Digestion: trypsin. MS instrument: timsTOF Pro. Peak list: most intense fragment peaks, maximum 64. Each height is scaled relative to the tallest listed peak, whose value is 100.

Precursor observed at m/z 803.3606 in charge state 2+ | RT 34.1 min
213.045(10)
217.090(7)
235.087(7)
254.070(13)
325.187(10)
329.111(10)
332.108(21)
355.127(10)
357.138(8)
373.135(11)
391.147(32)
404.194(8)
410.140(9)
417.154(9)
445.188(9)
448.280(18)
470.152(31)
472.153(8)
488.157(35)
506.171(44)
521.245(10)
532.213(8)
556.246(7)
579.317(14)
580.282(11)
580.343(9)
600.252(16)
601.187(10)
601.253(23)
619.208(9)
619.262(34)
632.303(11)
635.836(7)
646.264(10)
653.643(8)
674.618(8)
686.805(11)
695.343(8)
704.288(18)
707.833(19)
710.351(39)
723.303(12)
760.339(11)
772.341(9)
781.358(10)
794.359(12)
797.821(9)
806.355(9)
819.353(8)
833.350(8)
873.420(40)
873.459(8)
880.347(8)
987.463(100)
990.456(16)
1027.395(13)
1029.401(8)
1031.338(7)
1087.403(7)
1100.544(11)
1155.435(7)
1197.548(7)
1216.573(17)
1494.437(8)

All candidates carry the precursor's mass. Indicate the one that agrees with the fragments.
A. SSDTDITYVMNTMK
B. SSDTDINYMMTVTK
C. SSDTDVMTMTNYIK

Select B (SSDTDINYMMTVTK). b and y ions matched in the spectrum: 5 for A, 10 for B and 3 for C.

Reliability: 99%
Ion assignments: 332.11: int(DTD) | 373.14: b4-H2O+ | 391.15: b4+ | 448.28: y4+ | 488.16: b5-H2O+ | 506.17: b5+ | 579.32: y5+ | 601.25: b6-H2O+ | 619.26: b6+ | 710.35: y6+ | 794.36: p-H2O++ | 873.42: y7+ | 987.46: y8+ | 1027.40: b9+ | 1100.54: y9+ | 1197.55: y10-H2O+